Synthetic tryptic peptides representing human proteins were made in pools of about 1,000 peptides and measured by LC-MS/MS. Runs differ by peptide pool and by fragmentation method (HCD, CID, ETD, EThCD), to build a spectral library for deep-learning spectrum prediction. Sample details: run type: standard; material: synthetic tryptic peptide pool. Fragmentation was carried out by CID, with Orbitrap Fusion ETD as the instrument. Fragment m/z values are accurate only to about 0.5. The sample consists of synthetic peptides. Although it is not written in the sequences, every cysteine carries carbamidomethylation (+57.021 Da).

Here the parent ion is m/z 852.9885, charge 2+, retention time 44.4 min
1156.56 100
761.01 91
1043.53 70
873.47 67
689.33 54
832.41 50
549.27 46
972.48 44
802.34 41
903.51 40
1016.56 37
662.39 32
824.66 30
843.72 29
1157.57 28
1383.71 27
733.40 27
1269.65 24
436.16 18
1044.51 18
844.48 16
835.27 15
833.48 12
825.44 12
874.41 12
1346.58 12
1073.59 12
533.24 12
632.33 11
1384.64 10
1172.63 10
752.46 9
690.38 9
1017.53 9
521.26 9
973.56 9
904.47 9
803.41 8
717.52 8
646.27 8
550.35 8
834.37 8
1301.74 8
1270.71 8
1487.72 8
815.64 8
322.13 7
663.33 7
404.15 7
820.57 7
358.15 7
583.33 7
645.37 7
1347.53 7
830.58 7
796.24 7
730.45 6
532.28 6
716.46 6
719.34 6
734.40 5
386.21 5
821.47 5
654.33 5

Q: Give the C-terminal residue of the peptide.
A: K = lysine.

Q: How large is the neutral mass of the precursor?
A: From (m/z − 1.00728) × 2 we get 1703.962 Da.

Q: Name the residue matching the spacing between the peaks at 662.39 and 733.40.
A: That is a gap of 71.01, so it matches alanine (A) (residue mass 71.04).

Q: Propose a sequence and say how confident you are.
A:
- IAHNIIAVALGVEGEAK (confidence 0.99)

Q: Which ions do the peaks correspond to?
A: 404.15 y4 | 533.24 y5 | 632.33 y6 | 689.33 y7 | 802.34 y8 | 873.47 y9 | 972.48 y10 | 1043.53 y11 | 1156.56 y12 | 1269.65 y13 | 1383.71 y14 | 761.01 y15(2+) | 322.13 b3 | 436.16 b4 | 549.27 b5 | 662.39 b6 | 733.40 b7 | 832.41 b8 | 903.51 b9 | 1016.56 b10 | 1073.59 b11 | 1172.63 b12 | 1301.74 b13 | 1487.72 b15 | 386.21 y4-H2O | 532.28 b5-NH3 | 645.37 b6-NH3 | 716.46 b7-NH3 | 521.26 a5 | 843.72 p-H2O(2+) | 550.35 b5+i | 663.33 b6+i | 690.38 y7+i | 734.40 b7+i | 803.41 y8+i | 833.48 b8+i | 874.41 y9+i | 904.47 b9+i | 973.56 y10+i | 1017.53 b10+i | 1044.51 y11+i | 1157.57 y12+i | 1270.71 y13+i | 1384.64 y14+i